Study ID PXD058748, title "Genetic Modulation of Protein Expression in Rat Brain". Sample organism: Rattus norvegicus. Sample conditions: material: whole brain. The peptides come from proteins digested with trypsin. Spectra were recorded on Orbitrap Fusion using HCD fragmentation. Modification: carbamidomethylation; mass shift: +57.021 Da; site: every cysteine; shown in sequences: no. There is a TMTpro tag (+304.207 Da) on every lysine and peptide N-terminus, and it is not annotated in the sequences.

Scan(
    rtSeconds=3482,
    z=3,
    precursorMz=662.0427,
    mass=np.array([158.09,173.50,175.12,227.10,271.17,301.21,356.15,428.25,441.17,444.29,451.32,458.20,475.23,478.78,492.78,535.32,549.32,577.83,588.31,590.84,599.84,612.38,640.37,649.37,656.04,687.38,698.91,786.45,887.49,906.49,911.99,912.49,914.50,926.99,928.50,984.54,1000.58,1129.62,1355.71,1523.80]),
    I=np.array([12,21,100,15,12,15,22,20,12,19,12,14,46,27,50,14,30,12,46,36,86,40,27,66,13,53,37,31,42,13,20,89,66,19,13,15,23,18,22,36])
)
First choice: RPAPEELTVVLGQDR
Match confidence: very high, 99%
PTMs: only the fixed ones | Molecular formula: C80[13C]7H147N23[15N]2O27 | Calculated mass: 1983.1074 Da | Precursor error: -0.6 ppm | Backbone bonds with an ion: 10 of 14 | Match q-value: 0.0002 | Organism: Rattus norvegicus | Neutral mass: 1983.106 Da
Peak identities: 175.12 = y1 +R; 475.23 = y4 +GQD; 588.31 = y5 +L; 687.38 = y6 +V; 786.45 = y7 +V; 887.49 = y8 +T; 1000.58 = y9 +L; 1129.62 = y10 +E; 1355.71 = y12 +PE; 1523.80 = y14 +PA; 428.25 = b5^2; 984.54 = b6 +E; 492.78 = b6^2; 549.32 = b7^2 +L; 599.84 = b8^2 +T; 649.37 = b9^2 +V; 698.91 = b10^2 +V; 158.09 = y1-17; 458.20 = y4-17; 271.17 = b2-17^2; 612.38 = b3-17; 590.84 = b8-18^2; 640.37 = b9-18^2; 656.04 = precursor-18^3; 227.10 = internal-PE; 356.15 = internal-PEE